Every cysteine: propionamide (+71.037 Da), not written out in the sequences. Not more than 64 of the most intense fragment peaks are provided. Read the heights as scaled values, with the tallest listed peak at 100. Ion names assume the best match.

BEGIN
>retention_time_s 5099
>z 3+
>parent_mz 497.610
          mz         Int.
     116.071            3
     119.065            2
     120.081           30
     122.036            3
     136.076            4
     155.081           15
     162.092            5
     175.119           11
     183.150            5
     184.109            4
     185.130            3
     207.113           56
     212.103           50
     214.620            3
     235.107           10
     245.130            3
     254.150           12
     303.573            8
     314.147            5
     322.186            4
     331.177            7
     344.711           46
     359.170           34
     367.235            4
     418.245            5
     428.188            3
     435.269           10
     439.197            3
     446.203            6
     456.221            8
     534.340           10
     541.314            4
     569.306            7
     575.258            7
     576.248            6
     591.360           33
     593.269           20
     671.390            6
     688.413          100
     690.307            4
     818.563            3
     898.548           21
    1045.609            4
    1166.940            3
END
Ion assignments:
- y1, 175.119
- y2, 322.186
- y3, 435.269
- y4, 534.340
- y5, 591.360
- y6, 688.413
- y6^2, 344.711
- y8, 898.548
- y9, 1045.609
- b2, 235.107
- b4, 446.203
- b5, 593.269
- y3-NH3, 418.245
- y6-NH3, 671.390
- b3-H2O, 314.147
- b4-H2O, 428.188
- b5-H2O, 575.258
- b5-NH3, 576.248
- a2, 207.113
- PG internal, 155.081
- PN-CO internal, 184.109
- PN internal, 212.103
- FP internal, 245.130
- PGV internal, 254.150
- FPN internal, 359.170
- IPGV internal, 367.235
- PNFP internal, 456.221
- PNFPI internal, 569.306
- Imm-F, 120.081
Assignment: SFPNFPIPGVLFR
Certainty: 99%
Calculated monoisotopic mass: 1489.8082 Da; Intensity explained: 90%; Taxon: Bos taurus; Measured neutral mass: 1489.808 Da

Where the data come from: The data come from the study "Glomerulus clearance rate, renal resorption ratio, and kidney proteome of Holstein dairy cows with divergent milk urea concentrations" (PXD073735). Origin (species): Bos taurus. Sample conditions: strain: German Holstein; material: kidney cortex and medulla; medium: total mixed ration, 15% crude protein. Digestion of the proteins employed trypsin. Data were collected on Q Exactive HF.